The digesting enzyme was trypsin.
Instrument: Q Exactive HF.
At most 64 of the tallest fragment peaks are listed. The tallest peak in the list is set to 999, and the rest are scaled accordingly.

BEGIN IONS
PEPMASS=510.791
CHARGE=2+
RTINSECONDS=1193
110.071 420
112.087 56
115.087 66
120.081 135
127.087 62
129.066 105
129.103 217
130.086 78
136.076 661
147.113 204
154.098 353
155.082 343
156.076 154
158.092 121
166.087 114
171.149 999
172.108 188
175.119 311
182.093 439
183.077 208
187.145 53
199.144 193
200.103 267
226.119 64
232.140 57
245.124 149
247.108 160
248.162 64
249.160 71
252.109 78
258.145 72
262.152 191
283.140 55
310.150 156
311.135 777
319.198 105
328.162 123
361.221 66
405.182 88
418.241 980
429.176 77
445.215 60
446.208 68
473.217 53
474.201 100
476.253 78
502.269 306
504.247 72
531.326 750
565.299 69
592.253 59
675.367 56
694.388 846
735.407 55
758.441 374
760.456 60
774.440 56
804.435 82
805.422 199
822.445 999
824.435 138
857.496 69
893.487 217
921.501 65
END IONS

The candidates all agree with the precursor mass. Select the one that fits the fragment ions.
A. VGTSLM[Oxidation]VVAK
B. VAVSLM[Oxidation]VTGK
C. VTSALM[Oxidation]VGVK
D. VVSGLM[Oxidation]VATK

It's D: VVSGLM[Oxidation]VATK.

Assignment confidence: 99%
Matched peaks:
ion	m/z
y1	147.113
y2	248.162
y3	319.198
y5	565.299
y7	735.407
y8	822.445
y9	921.501
b2	199.144
y1-H2O	129.103
y1-NH3	130.086
y8-CH4SO	758.441
y8-H2O	804.435
y8-NH3	805.422
a2	171.149
parent-NH3++	502.269
internal-SGL	258.145
internal-SGLM[Oxidation]	405.182